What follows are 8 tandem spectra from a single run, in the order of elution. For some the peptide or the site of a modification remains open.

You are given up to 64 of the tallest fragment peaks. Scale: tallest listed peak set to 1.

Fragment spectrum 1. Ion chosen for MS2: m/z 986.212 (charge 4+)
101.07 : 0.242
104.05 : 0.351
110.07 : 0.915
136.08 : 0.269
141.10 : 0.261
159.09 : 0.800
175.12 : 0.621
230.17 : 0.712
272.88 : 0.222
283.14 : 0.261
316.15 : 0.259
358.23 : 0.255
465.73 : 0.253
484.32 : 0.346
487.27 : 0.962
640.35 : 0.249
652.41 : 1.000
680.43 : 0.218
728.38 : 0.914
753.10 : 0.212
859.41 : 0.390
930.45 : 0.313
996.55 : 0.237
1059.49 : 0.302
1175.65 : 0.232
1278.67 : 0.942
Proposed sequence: [TMT6plex]-QEPSGMAEGATTTDVDAGSLSY[Phospho]WPGQSEQPAPVLR (prob. 35%) / [TMT6plex]-QEPSGMAEGATTTDVDAGSLS[Phospho]YWPGQSEQPAPVLR (prob. 10%) / [TMT6plex]-QEPSGMAEGATTTDVDAGS[Phospho]LSYWPGQSEQPAPVLR (prob. 10%) / [TMT6plex]-QEPSGMAEGAT[Phospho]TTDVDAGSLSYWPGQSEQPAPVLR (prob. 10%)
Peak annotations (top candidate):
  175.12 y1
  484.32 y4
  652.41 y6
  996.55 y9
  1278.67 y12
  358.23 b1
  487.27 b2
  728.38 b5
  859.41 b6
  930.45 b7
  1059.49 b8
  283.14 internal PGQ
  316.15 internal TDV
  101.07 Q immonium
  104.05 M immonium
  136.08 Y immonium
  159.09 W immonium
  230.17 whole tag

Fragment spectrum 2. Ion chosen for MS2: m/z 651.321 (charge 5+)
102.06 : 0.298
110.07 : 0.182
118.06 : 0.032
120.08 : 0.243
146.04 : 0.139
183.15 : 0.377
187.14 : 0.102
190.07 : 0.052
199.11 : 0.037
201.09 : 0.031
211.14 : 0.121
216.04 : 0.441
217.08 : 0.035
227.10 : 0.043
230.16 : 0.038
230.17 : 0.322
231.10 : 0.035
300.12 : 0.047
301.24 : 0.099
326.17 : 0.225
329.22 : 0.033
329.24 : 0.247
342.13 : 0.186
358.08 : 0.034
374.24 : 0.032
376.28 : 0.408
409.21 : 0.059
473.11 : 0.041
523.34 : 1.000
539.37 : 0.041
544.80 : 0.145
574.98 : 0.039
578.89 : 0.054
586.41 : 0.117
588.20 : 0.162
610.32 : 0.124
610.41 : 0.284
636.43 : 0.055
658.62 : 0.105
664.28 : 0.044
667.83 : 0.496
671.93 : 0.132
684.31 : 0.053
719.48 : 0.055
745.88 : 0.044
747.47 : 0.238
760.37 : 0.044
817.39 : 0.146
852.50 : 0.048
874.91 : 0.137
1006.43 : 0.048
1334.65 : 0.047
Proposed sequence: [TMT6plex]-VPLAHPEDMDPSDNY[Phospho]AEPIDTIFK[TMT6plex] (prob. 95%)
Mods: a TMT 6/10/11-plex tag on the N-terminus, phosphorylation on Y15 and a TMT 6/10/11-plex tag on K24 | Matched intensity: 83%
Peak annotations:
  376.28 y1
  523.34 y2
  636.43 y3
  852.50 y5
  329.24 b1
  539.37 b3
  610.41 b4
  747.47 b5
  374.24 b5++
  544.80 b8++
  610.32 b9++
  1334.65 b10
  667.83 b10++
  817.39 b13++
  301.24 a1
  719.48 a5
  183.15 internal PL-CO
  199.11 internal PE-CO
  201.09 internal AE
  211.14 internal PL
  217.08 internal DT
  227.10 internal PE
  300.12 internal DPS
  326.17 internal PID
  342.13 internal PED
  358.08 internal NY[Phospho]
  473.11 internal DNY[Phospho]
  588.20 internal PEDMD
  102.06 E immonium
  110.07 H immonium
  120.08 F immonium
  216.04 Y(ph) immonium
  230.17 whole tag

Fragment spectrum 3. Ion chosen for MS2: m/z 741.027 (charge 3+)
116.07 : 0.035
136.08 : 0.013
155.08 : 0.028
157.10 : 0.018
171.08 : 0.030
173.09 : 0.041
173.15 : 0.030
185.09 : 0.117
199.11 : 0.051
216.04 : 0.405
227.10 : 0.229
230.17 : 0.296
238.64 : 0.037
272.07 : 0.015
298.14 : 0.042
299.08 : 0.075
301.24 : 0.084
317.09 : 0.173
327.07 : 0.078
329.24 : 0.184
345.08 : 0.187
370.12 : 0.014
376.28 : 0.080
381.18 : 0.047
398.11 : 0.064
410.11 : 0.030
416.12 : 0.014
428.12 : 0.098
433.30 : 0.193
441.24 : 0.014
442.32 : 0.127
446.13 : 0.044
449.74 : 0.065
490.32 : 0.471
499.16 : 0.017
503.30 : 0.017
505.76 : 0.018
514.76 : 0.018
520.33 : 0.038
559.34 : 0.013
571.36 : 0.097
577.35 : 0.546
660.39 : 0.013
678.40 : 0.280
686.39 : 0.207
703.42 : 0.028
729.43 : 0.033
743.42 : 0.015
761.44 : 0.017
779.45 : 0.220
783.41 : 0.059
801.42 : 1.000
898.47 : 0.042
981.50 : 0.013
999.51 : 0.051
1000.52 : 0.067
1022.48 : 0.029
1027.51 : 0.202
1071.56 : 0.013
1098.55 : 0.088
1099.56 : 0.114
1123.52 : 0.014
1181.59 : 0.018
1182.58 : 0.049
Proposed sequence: [TMT6plex]-VLEDDPEATY[Phospho]TTSGGK[TMT6plex] (prob. 95%)
Mods: a TMT 6/10/11-plex tag on the N-terminus, phosphorylation on Y10 and a TMT 6/10/11-plex tag on K16 | Matched intensity: 87%
Peak annotations:
  376.28 y1
  433.30 y2
  490.32 y3
  577.35 y4
  678.40 y5
  779.45 y6
  1022.48 y7
  1123.52 y8
  329.24 b1
  442.32 b2
  571.36 b3
  686.39 b4
  801.42 b5
  898.47 b6
  1027.51 b7
  1098.55 b8
  559.34 y4-H2O
  660.39 y5-H2O
  761.44 y6-H2O
  783.41 b5-H2O
  1181.59 b9-H2O
  301.24 a1
  999.51 a7
  155.08 internal AT-H2O
  173.09 internal AT
  199.11 internal PE-CO
  227.10 internal PE
  298.14 internal PEA
  317.09 internal TY[Phospho]-CO
  327.07 internal TY[Phospho]-H2O
  345.08 internal TY[Phospho]
  398.11 internal ATY[Phospho]-H2O
  416.12 internal ATY[Phospho]
  428.12 internal TY[Phospho]T-H2O
  446.13 internal TY[Phospho]T
  136.08 Y immonium
  216.04 Y(ph) immonium
  230.17 whole tag
  1099.56 b8 isotope

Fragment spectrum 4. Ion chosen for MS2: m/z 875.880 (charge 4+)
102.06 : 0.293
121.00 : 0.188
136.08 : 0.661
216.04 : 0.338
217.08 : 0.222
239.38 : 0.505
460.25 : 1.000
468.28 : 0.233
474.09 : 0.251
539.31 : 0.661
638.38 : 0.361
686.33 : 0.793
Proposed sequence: [TMT6plex]-THAVSVSETDDYAEIIDEEDTY[Phospho]TM[Oxidation]PSTR (prob. 35%) / [TMT6plex]-THAVSVSETDDY[Phospho]AEIIDEEDTYTM[Oxidation]PSTR (prob. 15%)
Peak annotations (top candidate):
  460.25 y4
  468.28 b2
  539.31 b3
  638.38 b4
  686.33 b11++
  217.08 internal SE
  102.06 E immonium
  136.08 Y immonium
  216.04 Y(ph) immonium

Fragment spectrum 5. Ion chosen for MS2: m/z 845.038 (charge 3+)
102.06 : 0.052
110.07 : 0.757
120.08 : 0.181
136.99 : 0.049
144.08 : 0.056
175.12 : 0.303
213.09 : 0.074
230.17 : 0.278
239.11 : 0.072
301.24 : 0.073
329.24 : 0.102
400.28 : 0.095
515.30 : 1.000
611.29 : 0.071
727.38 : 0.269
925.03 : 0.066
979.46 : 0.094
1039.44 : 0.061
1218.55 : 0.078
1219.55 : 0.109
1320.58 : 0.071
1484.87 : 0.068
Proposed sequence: [TMT6plex]-VADPDHDHTGFLTEY[Phospho]VAT[Phospho]R (prob. 40%) / [TMT6plex]-VADPDHDHTGFLT[Phospho]EY[Phospho]VATR (prob. 35%) / [TMT6plex]-VADPDHDHTGFLT[Phospho]EYVAT[Phospho]R (prob. 10%) / [TMT6plex]-VADPDHDHT[Phospho]GFLTEY[Phospho]VATR (prob. 5%)
Peak annotations (top candidate):
  175.12 y1
  329.24 b1
  400.28 b2
  515.30 b3
  727.38 b5
  979.46 b7
  1218.55 y10-H3PO4
  301.24 a1
  213.09 internal DP
  239.11 internal HT
  102.06 E immonium
  110.07 H immonium
  120.08 F immonium
  230.17 whole tag
  1219.55 y10-H3PO4 isotope

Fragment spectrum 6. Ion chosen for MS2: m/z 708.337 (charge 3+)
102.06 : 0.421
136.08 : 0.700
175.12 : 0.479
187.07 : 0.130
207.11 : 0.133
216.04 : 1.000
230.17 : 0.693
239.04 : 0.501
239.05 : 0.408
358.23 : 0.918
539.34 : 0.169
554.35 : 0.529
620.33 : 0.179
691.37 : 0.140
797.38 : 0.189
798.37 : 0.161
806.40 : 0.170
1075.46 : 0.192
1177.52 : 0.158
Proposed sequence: [TMT6plex]-QPVY[Phospho]YDELDAASSSLR (prob. 95%)
Mods: a TMT 6/10/11-plex tag on the N-terminus and phosphorylation on Y4 | Matched intensity: 79%
Peak annotations:
  175.12 y1
  620.33 y6
  691.37 y7
  806.40 y8
  358.23 b1
  554.35 b3
  797.38 b4
  1075.46 b6
  187.07 internal DA
  102.06 E immonium
  136.08 Y immonium
  216.04 Y(ph) immonium
  230.17 whole tag

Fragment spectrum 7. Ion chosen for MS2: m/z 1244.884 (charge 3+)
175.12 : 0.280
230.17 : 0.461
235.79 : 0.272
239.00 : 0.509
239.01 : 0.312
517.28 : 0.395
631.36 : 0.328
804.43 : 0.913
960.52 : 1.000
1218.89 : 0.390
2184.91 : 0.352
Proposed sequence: [TMT6plex]-EGTLSSVGLSSVLGTEEEDEDEEYEY[Phospho]MNRR (prob. 25%) / [TMT6plex]-EGTLSSVGLSSVLGTEEEDEDEEY[Phospho]EYMNRR (prob. 20%) / [TMT6plex]-EGTLSSVGLS[Phospho]SVLGTEEEDEDEEYEYMNRR (prob. 5%)
Peak annotations (top candidate):
  175.12 y1
  517.28 b3
  804.43 b6
  960.52 b8
  230.17 whole tag

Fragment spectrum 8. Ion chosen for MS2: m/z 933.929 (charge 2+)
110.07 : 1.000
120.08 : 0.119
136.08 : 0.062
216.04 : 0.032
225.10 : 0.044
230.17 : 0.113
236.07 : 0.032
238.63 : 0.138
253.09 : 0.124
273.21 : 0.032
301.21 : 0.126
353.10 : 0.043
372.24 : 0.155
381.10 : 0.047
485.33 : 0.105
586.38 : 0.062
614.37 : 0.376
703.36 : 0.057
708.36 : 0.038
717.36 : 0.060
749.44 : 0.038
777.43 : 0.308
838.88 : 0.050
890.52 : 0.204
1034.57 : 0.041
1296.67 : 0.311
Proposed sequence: [TMT6plex]-AALEYLGSFDHY[Phospho]AT (prob. 99%)
Mods: a TMT 6/10/11-plex tag on the N-terminus and phosphorylation on Y12 | Matched intensity: 94%
Peak annotations:
  301.21 b1
  372.24 b2
  485.33 b3
  614.37 b4
  777.43 b5
  890.52 b6
  1034.57 b8
  1296.67 b10
  717.36 b11++
  838.88 b12++
  708.36 b11-H2O++
  273.21 a1
  586.38 a4
  749.44 a5
  225.10 internal DH-CO
  253.09 internal DH
  353.10 internal HY[Phospho]-CO
  381.10 internal HY[Phospho]
  110.07 H immonium
  120.08 F immonium
  136.08 Y immonium
  216.04 Y(ph) immonium
  230.17 whole tag

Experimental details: The sample was prepared from Homo sapiens. Experimental condition: material: epithelial cells; health: HER2-positive breast cancer; extract: phosphotyrosine immunoprecipitation and IMAC phosphopeptide enrichment. Peptides were generated by digestion with trypsin. These are HCD spectra acquired on Q Exactive.